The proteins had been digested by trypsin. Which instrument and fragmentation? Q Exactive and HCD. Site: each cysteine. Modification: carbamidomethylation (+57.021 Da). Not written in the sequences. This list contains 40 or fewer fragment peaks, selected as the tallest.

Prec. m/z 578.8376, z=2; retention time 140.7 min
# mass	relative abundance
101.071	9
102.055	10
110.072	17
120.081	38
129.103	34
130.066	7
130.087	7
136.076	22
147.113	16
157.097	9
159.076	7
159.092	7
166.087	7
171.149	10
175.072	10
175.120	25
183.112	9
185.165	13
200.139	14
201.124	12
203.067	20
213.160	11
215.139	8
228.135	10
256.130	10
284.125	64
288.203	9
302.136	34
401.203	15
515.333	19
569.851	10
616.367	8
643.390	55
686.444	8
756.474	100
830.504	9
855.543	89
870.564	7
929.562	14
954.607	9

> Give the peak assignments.
* 175.12 = y1+
* 288.20 = y2+
* 515.33 = y4+
* 643.39 = y5+
* 756.47 = y6+
* 855.54 = y7+
* 954.61 = y8+
* 203.07 = b2+
* 302.14 = b3+
* 401.20 = b4+
* 284.13 = b3-H2O+
* 175.07 = a2+
* 185.17 = int(VL-CO)
* 200.14 = int(NI-CO)
* 213.16 = int(VL)
* 228.14 = int(NI)
* 101.07 = Q immonium

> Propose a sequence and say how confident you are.
DSVVLQNILR 99%

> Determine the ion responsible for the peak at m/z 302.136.
The peak at m/z 302.136 is b3+: the first 3 residues (DSV), charge 1+.

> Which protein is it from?
Luc7-like protein (LUC7L3, A0A4X1VB37, Sus scrofa), residues 619 to 628; the same sequence is also encoded elsewhere (other genes: 3).

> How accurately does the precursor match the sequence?
Calc. m/z 578.8379, error -0.5 ppm.

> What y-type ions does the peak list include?
y1, y2, y4, y5, y6, y7 and y8.